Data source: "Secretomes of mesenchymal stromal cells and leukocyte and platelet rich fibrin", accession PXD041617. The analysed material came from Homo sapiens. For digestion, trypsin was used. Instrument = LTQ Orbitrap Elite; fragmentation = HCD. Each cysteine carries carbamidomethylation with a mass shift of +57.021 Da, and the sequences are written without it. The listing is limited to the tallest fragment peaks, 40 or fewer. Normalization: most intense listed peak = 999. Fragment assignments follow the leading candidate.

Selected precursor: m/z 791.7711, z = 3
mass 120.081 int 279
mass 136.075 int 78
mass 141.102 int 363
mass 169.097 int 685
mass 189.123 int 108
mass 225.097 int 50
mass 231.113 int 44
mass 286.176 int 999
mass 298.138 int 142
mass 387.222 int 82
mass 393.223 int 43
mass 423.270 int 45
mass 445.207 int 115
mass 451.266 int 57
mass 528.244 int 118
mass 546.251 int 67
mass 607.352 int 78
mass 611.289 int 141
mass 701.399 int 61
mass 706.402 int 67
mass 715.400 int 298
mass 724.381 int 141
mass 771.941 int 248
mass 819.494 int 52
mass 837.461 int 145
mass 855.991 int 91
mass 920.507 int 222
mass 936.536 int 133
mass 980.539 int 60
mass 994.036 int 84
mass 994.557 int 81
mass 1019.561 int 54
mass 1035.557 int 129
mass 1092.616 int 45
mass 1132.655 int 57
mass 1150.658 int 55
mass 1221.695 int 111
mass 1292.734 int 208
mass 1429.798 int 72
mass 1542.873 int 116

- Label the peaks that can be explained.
  189.123 -> y_2, 286.176 -> y_3, 387.222 -> y_4, 451.266 -> b_4, 611.289 -> b_5, 724.381 -> b_6, 837.461 -> b_7, 936.536 -> b_8, 1150.658 -> b_10, 1221.695 -> b_11, 1292.734 -> b_12, 1429.798 -> b_13, 715.400 -> b_13++, 1542.873 -> b_14, 771.941 -> b_14++, 855.991 -> b_16++, 920.507 -> b_17++, 994.036 -> b_18++, 1019.561 -> b_9-H2O, 1132.655 -> b_10-H2O, 706.402 -> b_13-H2O++, 1035.557 -> b_19-H2O++, 423.270 -> a_4, 141.102 -> int PA-CO, 169.097 -> int PA, 225.097 -> int SH, 298.138 -> int PAE, 393.223 -> int LAAH, 445.207 -> int PAEF, 546.251 -> int PAEFT, 120.081 -> imm. F

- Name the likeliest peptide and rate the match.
  LLSHCLLVTLAAHLPAEFTPAV
Assignment confidence: 0.99
Other possibilities: none

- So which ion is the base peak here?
  m/z 286.176 is y_3: the last 3 residues (PAV), charge 1+.

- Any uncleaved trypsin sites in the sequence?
  No.

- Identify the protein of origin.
  Hemoglobin subunit alpha (HBA1, P69905), residues 101 to 122.